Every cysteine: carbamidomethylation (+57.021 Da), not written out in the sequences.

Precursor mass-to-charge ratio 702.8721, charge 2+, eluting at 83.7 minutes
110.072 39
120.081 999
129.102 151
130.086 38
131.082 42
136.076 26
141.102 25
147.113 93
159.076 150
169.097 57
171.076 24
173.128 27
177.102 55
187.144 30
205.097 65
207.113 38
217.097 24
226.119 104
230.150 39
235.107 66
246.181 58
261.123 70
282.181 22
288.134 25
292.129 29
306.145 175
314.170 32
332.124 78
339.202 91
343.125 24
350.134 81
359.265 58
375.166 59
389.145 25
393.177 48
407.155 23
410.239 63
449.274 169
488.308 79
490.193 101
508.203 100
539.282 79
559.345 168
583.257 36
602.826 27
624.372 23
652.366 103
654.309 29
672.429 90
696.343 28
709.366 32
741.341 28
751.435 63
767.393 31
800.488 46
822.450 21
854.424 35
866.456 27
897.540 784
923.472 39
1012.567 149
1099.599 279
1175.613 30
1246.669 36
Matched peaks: 147.113: y(1)+ +K, 246.181: y(2)+ +V, 359.265: y(3)+ +L, 488.308: y(4)+ +E, 559.345: y(5)+ +A, 672.429: y(6)+ +I, 800.488: y(7)+ +Q, 897.540: y(8)+ +P, 449.274: y(8)++, 1012.567: y(9)+ +D, 1099.599: y(10)+ +S, 1246.669: y(11)+ +F, 159.076: b(2)+ +TG, 306.145: b(3)+ +F, 393.177: b(4)+ +S, 508.203: b(5)+ +D, 129.102: y(1)-H2O+, 130.086: y(1)-NH3+, 288.134: b(3)-H2O+, 375.166: b(4)-H2O+, 490.193: b(5)-H2O+, 131.082: a(2)+, 177.102: internal-GF-CO, 205.097: internal-GF, 207.113: internal-FS-CO, 217.097: internal-FS-H2O, 226.119: internal-PQ, 235.107: internal-FS, 292.129: internal-GFS, 314.170: internal-IAE, 332.124: internal-FSD-H2O, 339.202: internal-PQI, 350.134: internal-FSD, 407.155: internal-GFSD, 410.239: internal-PQIA, 539.282: internal-PQIAE, 652.366: internal-PQIAEL, 120.081: immonium F
Best hit: TGFSDPQIAELVK (99%)
Formula: C63H101N15O21
Calculated monoisotopic mass: 1403.7296 Da
Precursor error: +0.0 ppm
Share of listed intensity explained: 85%
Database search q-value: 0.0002
Species: Phaffia rhodozyma
Precursor neutral mass: 1403.730 Da
Residues whose order the peaks leave open: T1-G2

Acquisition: The sample derives from Phaffia rhodozyma. The sample: strain: CBS 6938; genotype: wild type; material: cells; time: 12 h culture; extract: K-ε-GG ubiquitin remnant peptide enrichment. Enzymatic digestion was performed using trypsin. Recorded with HCD fragmentation (instrument: Q Exactive HF-X).